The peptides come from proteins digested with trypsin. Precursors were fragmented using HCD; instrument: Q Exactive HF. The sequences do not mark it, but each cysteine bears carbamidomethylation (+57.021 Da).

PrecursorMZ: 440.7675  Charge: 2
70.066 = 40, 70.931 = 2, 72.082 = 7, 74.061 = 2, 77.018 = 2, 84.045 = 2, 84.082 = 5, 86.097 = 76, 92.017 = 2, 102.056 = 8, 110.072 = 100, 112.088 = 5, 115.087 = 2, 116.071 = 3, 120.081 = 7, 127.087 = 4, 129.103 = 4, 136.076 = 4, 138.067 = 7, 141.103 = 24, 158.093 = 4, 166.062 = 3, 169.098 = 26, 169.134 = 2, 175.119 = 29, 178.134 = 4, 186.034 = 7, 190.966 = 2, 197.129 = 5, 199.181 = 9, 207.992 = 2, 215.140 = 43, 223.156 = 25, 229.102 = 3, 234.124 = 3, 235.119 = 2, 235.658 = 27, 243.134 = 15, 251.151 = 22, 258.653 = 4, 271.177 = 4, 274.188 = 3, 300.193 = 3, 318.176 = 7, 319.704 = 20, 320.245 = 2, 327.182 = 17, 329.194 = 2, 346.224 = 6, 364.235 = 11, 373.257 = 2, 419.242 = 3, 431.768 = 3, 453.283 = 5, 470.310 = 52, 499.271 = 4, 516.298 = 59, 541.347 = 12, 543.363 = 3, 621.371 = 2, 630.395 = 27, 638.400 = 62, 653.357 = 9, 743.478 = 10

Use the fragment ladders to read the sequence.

The precursor is at m/z 440.7675, its charge is 2+, and its neutral mass is 879.520 Da.

y ions: C-terminus first, starting mass water plus a proton (19.018):
y1 175.119: +156.101 = R
y2 274.188: +99.069 = V
y3 373.257: +99.069 = V
y4 470.310: +97.053 = P
y5 541.347: +71.037 = A
y6 638.400: +97.053 = P
Final y -> MH+: 242.13 = a mass that would fit E + L/I, or K + N

Result: [242.13]PAPVVR, incomplete where a mass is shown.

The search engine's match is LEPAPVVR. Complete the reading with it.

Gap 242.13 -> LE (242.127)
Calculated mass 879.518 Da; observed 879.520 Da.

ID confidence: 0.99
Assigned peaks: {"immonium L/I": 86.097, "y_6": 638.400, "y_4": 470.310, "a_2": 215.140, "immonium P": 70.066, "y_1": 175.119, "y_4++": 235.658, "int(PA)": 169.098, "int(PA-CO)": 141.103, "y_6++": 319.704, "b_2": 243.134, "y_5": 541.347, "immonium E": 102.056, "immonium V": 72.082, "int(PV)": 197.129, "y_4-NH3": 453.283, "immonium R-NH3": 112.088, "y_5++": 271.177, "y_1-NH3": 158.093, "y_2": 274.188, "int(PV-CO)": 169.134, "immonium E-H2O": 84.045, "y_3": 373.257, "y_6-NH3": 621.371}